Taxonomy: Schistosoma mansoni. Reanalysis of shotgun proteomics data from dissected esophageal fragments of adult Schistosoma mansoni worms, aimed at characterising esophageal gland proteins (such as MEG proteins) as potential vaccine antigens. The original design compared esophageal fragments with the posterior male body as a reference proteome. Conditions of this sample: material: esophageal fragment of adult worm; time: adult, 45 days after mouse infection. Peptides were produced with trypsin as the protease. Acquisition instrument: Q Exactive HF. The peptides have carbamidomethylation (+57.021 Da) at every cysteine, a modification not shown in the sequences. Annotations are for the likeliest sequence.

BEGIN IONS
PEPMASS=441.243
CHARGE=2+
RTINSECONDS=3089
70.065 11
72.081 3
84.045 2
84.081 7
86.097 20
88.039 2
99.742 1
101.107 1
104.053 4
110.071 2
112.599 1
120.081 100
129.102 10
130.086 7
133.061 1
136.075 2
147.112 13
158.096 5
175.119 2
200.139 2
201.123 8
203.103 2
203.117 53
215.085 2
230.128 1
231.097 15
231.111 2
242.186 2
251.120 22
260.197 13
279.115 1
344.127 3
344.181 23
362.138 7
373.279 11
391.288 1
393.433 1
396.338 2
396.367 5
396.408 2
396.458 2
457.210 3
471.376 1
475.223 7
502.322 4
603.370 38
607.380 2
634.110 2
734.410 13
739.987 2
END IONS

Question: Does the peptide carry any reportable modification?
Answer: No reportable modification.

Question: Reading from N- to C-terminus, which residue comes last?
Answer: Lysine (K).

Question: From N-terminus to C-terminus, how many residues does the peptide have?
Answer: 7 residues long.

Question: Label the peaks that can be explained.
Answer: 120.081 [immonium F], 603.370 [y5], 344.181 [internal TEL], 251.120 [a2], 86.097 [immonium L/I], 231.097 [internal TE], 734.410 [y6], 147.112 [y1], 260.197 [y2], 373.279 [y3], 129.102 [y1-H2O], 130.086 [y1-NH3], 84.081 [immonium K-NH3], 362.138 [internal MTE], 475.223 [internal MTEL], 104.053 [immonium M], 502.322 [y4], 344.127 [internal MTE-H2O], 242.186 [y2-H2O], 203.103 [internal TE-CO], 84.045 [immonium E-H2O], 279.115 [b2], 101.107 [immonium K]

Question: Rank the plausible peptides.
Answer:
1. FMTELLK (prob. 99%)

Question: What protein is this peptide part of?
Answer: Erythrocyte membrane protein, putative (A0A5K4F7L8), residues 335 to 341.

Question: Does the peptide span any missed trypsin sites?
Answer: No, none.

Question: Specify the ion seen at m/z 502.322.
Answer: m/z 502.322 corresponds to y4, i.e. the last 4 residues (ELLK), charge 1+.

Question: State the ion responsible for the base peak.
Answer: Peak m/z 120.081 -> immonium F: the immonium ion of phenylalanine.